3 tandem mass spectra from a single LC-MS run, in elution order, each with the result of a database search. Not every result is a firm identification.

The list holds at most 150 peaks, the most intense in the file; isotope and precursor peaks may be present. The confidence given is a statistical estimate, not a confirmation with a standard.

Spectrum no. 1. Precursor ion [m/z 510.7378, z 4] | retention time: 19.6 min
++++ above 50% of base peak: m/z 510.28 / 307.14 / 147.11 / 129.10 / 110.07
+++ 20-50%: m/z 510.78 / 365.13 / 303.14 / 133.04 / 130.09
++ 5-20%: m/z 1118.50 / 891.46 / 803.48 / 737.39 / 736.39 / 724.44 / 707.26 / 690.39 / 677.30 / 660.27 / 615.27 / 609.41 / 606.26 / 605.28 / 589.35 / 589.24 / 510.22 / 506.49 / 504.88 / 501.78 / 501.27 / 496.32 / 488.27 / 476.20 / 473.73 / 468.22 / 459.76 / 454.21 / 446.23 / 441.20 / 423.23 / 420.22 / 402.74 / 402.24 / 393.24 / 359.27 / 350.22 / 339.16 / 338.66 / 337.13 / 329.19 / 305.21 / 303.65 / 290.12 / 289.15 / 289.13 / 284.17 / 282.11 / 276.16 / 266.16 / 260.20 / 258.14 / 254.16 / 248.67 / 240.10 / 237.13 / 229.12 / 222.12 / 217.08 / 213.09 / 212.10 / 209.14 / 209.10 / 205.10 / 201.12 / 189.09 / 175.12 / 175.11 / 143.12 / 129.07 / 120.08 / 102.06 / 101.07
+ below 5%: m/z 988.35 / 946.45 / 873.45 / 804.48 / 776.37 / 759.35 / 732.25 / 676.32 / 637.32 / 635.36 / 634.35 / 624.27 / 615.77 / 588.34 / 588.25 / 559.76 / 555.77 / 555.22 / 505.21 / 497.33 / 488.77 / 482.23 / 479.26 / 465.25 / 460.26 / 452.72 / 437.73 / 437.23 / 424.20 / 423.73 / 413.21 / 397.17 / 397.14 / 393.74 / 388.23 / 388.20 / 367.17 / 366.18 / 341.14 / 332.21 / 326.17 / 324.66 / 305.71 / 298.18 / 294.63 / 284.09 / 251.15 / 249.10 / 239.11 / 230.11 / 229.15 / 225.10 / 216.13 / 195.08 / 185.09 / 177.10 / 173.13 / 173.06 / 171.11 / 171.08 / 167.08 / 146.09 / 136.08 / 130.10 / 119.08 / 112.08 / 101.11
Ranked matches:
- QQTQHAVEGDC(cys)DIHVLK (prob. 90%)
Annotated peaks:
101.07,a1
101.11,imm(K)
102.06,imm(E)
110.07,imm(H)
129.10,y1-H2O
130.09,y1-NH3
130.10,y1-H2O isotope
147.11,y1
239.11,b2-H2O
240.10,b2-NH3
248.67,y4 2+
260.20,y2
303.14,b5-H2O 2+
303.65,b5-H2O 2+ isotope
305.21,y5 2+
305.71,y5 2+ isotope
338.66,b6-H2O 2+
339.16,b6-H2O 2+ isotope
341.14,b3-NH3
350.22,internal IHV
359.27,y3
366.18,internal DIH
367.17,internal TQH
388.20,b7-H2O 2+
452.72,b8-H2O 2+
465.25,internal DIHV
468.22,b4-H2O
473.73,y7 2+
496.32,y4
497.33,y4 isotope
506.49,precursor-NH3 4+
559.76,y9 2+
605.28,b5-H2O
606.26,b5-NH3
609.41,y5
615.27,y10-H2O 2+
615.77,y10-H2O 2+ isotope
624.27,y10 2+
676.32,b6-H2O
677.30,b6-NH3
707.26,b12-H2O 2+
724.44,y6
776.37,b7-NH3
946.45,y7
1118.50,y9

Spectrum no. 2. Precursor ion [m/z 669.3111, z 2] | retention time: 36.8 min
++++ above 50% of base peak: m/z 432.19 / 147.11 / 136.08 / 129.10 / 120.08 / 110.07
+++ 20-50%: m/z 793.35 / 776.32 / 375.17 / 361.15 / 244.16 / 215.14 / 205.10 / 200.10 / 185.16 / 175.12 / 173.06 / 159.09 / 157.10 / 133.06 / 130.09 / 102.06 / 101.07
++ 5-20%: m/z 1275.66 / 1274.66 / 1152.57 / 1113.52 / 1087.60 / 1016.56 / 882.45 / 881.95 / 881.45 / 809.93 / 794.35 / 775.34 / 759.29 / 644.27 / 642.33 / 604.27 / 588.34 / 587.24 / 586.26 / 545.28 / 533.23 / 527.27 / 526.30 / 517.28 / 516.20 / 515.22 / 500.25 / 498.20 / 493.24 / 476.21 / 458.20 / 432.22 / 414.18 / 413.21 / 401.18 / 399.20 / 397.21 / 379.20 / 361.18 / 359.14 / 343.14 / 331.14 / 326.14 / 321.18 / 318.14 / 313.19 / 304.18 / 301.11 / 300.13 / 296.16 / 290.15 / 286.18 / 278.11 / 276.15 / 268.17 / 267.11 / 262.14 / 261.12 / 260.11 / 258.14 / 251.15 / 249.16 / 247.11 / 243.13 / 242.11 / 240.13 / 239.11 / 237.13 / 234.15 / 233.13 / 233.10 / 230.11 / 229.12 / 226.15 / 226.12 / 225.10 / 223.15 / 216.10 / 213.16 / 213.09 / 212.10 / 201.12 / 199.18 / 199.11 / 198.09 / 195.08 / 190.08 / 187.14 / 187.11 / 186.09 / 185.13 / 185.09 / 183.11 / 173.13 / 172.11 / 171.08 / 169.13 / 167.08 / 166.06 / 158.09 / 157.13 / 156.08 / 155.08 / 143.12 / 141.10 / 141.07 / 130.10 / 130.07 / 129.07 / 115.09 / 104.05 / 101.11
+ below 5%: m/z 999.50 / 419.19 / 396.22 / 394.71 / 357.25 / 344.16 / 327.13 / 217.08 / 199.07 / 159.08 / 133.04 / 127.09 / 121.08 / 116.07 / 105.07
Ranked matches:
- TMQALPYNTQGN (prob. 99%)
Annotated peaks:
101.07,imm(Q)
104.05,imm(M)
133.06,y1
136.08,imm(Y)
173.06,y2-NH3
190.08,y2
205.10,a2
233.10,b2
300.13,y3-H2O
301.11,y3-NH3
313.19,internal QAL
318.14,y3
326.14,internal NTQ-H2O
331.14,internal MQA
343.14,b3-H2O
344.16,internal NTQ
361.15,b3
375.17,internal PYN
401.18,y4-H2O
414.18,b4-H2O
419.19,y4
432.19,b4
476.21,internal PYNT
515.22,y5-H2O
516.20,y5-NH3
517.28,a5
527.27,b5-H2O
533.23,y5
545.28,b5
604.27,internal PYNTQ
642.33,b6
775.34,y7-H2O
776.32,y7-NH3
793.35,y7
794.35,y7 isotope

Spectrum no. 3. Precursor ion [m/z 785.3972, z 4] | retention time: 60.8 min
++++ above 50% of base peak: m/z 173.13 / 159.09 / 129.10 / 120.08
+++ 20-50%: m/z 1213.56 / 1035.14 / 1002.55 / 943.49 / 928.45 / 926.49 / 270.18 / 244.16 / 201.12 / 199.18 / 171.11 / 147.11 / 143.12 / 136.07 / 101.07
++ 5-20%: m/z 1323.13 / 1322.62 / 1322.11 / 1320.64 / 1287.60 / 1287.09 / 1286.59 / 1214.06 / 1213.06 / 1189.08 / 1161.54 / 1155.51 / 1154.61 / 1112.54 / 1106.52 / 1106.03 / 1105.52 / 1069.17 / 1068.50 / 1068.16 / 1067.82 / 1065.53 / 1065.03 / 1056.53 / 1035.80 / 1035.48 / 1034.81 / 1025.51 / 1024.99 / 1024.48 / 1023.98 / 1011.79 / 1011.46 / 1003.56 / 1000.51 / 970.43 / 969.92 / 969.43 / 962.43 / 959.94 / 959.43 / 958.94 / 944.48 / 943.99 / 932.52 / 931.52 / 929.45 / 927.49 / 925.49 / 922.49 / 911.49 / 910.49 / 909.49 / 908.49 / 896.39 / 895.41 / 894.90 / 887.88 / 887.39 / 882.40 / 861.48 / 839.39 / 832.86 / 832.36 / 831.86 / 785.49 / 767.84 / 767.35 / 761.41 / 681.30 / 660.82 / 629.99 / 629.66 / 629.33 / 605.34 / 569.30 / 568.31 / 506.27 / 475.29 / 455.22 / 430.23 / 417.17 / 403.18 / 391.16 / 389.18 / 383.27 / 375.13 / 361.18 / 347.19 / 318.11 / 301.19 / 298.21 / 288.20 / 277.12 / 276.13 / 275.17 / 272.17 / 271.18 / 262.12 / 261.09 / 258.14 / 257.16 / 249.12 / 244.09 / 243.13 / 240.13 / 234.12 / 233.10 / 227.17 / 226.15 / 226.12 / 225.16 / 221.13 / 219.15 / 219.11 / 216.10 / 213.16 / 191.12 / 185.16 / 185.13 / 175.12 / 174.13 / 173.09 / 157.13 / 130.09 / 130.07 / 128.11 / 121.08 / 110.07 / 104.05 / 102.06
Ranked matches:
- FSWIEVTFENPQVQIHASPEH(cam)VVMTR (prob. 30%)
- FSWIEVTFENPQVQIHASPE(cam)HVVMTR (prob. 5%)
Same sequence; the site is what is uncertain.
Annotated peaks, taking the likeliest candidate:
101.07,imm(Q)
102.06,imm(E)
104.05,imm(M)
110.07,imm(H)
120.08,imm(F)
121.08,imm(F) isotope
159.09,imm(W)
175.12,y1
403.18,b3-H2O
506.27,y4
605.34,y5
629.33,y16 3+
629.66,y16 3+ isotope
629.99,y16 3+ 2nd isotope
660.82,y11 2+
943.49,y16 2+
943.99,y16 2+ isotope
1000.51,y17 2+
1025.51,y8
1056.53,y18-NH3 2+
1065.03,y18 2+
1065.53,y18 2+ isotope
1112.54,y9
1189.08,y20 2+
1320.64,y11

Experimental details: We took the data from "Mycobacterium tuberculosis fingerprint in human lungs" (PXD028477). Species listed for the study: Homo sapiens and Mycobacterium tuberculosis H37Rv. Sample conditions: material: exhaled breath condensate; extract: total protein, trypsin digest. Digestion protease: trypsin. Instrument used: Q Exactive HF-X.